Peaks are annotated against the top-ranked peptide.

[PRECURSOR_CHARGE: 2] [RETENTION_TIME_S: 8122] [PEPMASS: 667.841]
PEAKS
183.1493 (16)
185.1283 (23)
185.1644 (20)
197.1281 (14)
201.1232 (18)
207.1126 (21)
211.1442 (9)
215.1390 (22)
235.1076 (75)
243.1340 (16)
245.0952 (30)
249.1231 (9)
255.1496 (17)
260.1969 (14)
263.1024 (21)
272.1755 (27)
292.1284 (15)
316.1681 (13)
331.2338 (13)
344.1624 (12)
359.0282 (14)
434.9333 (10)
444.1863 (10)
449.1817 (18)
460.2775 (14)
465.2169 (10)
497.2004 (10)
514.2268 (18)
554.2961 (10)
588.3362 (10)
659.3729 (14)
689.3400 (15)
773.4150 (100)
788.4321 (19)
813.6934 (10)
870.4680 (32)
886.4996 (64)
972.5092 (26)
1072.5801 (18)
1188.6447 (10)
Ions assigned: {"260.20": "y2 +IK", "331.23": "y3 +A", "460.28": "y4 +E", "588.34": "y5 +Q", "659.37": "y6 +A", "773.42": "y7 +N", "886.50": "y8 +L", "1072.58": "y9 +W", "263.10": "b2 +DF", "449.18": "b3 +W", "245.10": "b2-H2O", "235.11": "a2", "185.13": "int(AI)"}
Sequence: DFWLNAQEAIK
Estimated probability: 99%
Modifications: none; Chemical formula: C62H91N15O18; Theoretical neutral mass: 1333.6667 Da; Share of listed intensity explained: 50%; Protein match: Peptidyl-prolyl cis-trans isomerase, PpiC-type (CT0203, Q8KFW7); Residues: 157-167; Measured neutral mass: 1333.667 Da

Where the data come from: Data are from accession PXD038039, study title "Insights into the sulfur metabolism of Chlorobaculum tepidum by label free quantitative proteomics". Organism of origin: Chlorobaculum tepidum TLS. Sample conditions: material: whole cell lysate; time: 40 hours post incubation. Digested with trypsin. Peptide fragmentation: HCD.